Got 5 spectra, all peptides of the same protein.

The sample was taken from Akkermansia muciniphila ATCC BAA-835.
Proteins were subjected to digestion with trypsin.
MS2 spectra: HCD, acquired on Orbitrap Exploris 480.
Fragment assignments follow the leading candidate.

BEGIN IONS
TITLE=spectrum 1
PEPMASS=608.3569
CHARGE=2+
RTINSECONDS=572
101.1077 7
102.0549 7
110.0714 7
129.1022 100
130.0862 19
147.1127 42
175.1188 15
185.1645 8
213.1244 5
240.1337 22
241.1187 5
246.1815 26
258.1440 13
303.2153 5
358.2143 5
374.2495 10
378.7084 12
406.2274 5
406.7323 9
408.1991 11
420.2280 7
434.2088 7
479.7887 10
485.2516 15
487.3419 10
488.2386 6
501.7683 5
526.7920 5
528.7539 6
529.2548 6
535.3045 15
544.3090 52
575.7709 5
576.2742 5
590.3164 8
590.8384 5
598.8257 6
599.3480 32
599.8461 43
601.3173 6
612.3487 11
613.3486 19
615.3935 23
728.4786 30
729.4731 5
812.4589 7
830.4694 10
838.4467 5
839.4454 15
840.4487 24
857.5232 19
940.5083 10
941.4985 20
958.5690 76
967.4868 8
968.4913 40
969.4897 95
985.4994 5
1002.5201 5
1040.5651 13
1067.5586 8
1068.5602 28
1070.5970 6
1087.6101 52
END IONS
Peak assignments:
- a1, 101.1077
- imm E, 102.0549
- y1-H2O, 129.1022
- y1-NH3, 130.0862
- y1, 147.1127
- b2-H2O, 240.1337
- b2-NH3, 241.1187
- b2, 258.1440
- y2, 303.2153
- y3, 374.2495
- y8++, 479.7887
- y4, 487.3419
- b4, 488.2386
- b9-NH3++, 526.7920
- b9++, 535.3045
- y9++, 544.3090
- prec-H2O++, 599.3480
- prec-NH3++, 599.8461
- b5, 601.3173
- y5, 615.3935
- y6, 728.4786
- y7, 857.5232
- y8, 958.5690
- y9-NH3, 1070.5970
- y9, 1087.6101
Putative peptide: KETELQIARK, probability 99%

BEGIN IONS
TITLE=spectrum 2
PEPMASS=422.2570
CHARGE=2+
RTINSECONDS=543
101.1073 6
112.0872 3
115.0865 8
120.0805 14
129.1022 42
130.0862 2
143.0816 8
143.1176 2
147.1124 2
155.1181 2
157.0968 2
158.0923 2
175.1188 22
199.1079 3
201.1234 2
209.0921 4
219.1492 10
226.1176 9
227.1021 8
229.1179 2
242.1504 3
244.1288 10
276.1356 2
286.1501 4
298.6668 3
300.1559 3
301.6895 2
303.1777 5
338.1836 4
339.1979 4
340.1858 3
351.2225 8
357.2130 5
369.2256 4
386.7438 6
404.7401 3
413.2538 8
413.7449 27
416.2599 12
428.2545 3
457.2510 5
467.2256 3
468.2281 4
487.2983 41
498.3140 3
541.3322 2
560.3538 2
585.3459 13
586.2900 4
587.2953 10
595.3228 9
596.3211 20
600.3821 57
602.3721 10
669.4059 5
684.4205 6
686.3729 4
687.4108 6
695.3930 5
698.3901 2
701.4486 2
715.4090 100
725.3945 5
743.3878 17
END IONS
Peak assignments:
- a1, 101.1073
- imm R-NH3, 112.0872
- y1-NH3, 158.0923
- y1, 175.1188
- int(DI-CO), 201.1234
- b2-H2O, 226.1176
- b2-NH3, 227.1021
- int(DI), 229.1179
- int(IQ), 242.1504
- b2, 244.1288
- y2-NH3, 286.1501
- int(DIA), 300.1559
- y2, 303.1777
- b3-NH3, 340.1858
- b3, 357.2130
- prec-H2O++, 413.2538
- prec-NH3++, 413.7449
- y3, 416.2599
- b4, 428.2545
- y4, 487.2983
- b5, 541.3322
- y5, 600.3821
- y6, 715.4090
Putative peptide: KDIAIQR, probability 99%

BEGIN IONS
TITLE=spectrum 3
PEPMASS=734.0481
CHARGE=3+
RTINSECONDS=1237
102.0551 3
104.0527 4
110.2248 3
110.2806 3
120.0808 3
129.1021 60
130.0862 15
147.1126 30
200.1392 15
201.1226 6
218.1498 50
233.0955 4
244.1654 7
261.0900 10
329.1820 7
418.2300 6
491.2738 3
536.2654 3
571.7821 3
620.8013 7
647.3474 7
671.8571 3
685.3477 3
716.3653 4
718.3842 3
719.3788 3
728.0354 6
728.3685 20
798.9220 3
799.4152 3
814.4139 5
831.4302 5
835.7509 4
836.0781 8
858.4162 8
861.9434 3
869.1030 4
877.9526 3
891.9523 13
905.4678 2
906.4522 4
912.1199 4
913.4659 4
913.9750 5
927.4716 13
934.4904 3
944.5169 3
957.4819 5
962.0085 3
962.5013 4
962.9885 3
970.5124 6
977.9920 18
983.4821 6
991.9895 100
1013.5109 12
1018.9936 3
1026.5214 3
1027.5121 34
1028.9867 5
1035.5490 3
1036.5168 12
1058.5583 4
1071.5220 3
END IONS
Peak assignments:
- imm E, 102.0551
- imm M, 104.0527
- y1-H2O, 129.1021
- y1-NH3, 130.0862
- y1, 147.1126
- y2-H2O, 200.1392
- y2-NH3, 201.1226
- y2, 218.1498
- a2, 233.0955
- b2, 261.0900
- y3-H2O, 329.1820
- y4, 418.2300
- b9++, 536.2654
- b10++, 571.7821
- y18+++, 647.3474
- y13++, 671.8571
- b12++, 685.3477
- prec-H2O+++, 728.0354
- prec-NH3+++, 728.3685
- b14++, 798.9220
- y8, 831.4302
- b7, 858.4162
- b16++, 891.9523
- y17-NH3++, 905.4678
- y17++, 913.9750
- b17++, 927.4716
- y9, 944.5169
- b8, 957.4819
- y18-NH3++, 962.0085
- y18++, 970.5124
- b18-NH3++, 983.4821
- b18++, 991.9895
- b19-NH3++, 1018.9936
- y19-NH3++, 1026.5214
- b19++, 1027.5121
- y10, 1058.5583
- b9, 1071.5220
Putative peptide: MEIARQEVNANLARGEAEAK, probability 90%

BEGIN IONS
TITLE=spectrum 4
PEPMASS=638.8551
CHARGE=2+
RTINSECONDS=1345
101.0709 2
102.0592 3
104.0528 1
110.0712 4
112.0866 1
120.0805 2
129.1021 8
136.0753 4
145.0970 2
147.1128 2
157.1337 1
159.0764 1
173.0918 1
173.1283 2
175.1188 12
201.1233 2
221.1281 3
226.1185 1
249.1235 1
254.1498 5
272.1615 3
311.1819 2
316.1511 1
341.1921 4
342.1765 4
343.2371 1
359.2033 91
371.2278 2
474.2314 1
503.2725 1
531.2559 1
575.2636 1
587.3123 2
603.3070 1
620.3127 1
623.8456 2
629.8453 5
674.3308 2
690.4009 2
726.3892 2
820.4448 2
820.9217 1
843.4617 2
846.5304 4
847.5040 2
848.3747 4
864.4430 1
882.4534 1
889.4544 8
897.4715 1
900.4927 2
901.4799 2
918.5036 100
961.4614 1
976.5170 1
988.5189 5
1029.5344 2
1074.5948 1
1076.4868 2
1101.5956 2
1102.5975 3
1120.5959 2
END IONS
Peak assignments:
- imm R-NH3, 112.0866
- imm Y, 136.0753
- b2, 159.0764
- int(SL-CO), 173.1283
- y1, 175.1188
- int(SL), 201.1233
- b3-H2O, 254.1498
- b3, 272.1615
- y3-H2O, 341.1921
- y3-NH3, 342.1765
- y3, 359.2033
- b4, 371.2278
- y4, 474.2314
- y8++, 503.2725
- y5, 587.3123
- prec-H2O++, 629.8453
- b6, 690.4009
- y6-NH3, 726.3892
- y7-NH3, 889.4544
- b8-H2O, 900.4927
- b8-NH3, 901.4799
- b8, 918.5036
- y8-NH3, 988.5189
- a10, 1074.5948
- y9-NH3, 1101.5956
- b10, 1102.5975
Putative peptide: ASLVYRLDPSR, probability 99%

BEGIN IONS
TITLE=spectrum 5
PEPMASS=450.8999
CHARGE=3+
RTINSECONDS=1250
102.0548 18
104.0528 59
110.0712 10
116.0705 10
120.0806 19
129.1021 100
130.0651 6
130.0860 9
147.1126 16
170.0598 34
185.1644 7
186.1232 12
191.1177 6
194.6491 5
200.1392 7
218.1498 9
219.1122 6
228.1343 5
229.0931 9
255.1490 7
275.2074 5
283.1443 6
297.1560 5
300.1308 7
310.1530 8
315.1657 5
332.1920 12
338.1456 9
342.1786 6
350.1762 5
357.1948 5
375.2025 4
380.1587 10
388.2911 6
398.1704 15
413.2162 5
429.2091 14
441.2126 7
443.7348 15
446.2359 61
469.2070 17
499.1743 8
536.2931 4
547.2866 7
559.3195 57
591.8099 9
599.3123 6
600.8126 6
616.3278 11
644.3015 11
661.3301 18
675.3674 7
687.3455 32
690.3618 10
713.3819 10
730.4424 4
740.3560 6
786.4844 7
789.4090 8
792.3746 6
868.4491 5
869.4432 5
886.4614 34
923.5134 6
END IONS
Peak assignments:
- imm E, 102.0548
- imm M, 104.0528
- imm F, 120.0806
- y1-H2O, 129.1021
- y1-NH3, 130.0860
- y1, 147.1126
- b2, 200.1392
- y2, 218.1498
- int(NNA), 300.1308
- y3-NH3, 315.1657
- y3, 332.1920
- int(LNN), 342.1786
- int(LNNA), 413.2162
- y4-NH3, 429.2091
- y4, 446.2359
- b5, 547.2866
- y5, 559.3195
- b6-NH3, 644.3015
- b6, 661.3301
- y6, 690.3618
- b7, 792.3746
Putative peptide: AKAFENMLNNAK, probability 99%

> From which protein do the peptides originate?
Band 7 protein (Amuc_1175, B2URB5).

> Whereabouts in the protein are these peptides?
ASLVYRLDPSR (107-117), KETELQIARK (229-238), KDIAIQR (238-244), MEIARQEVNANLARGEAEAK (255-274), AKAFENMLNNAK (312-323).

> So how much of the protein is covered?
Residue count: 59 covered of 350 total (17%).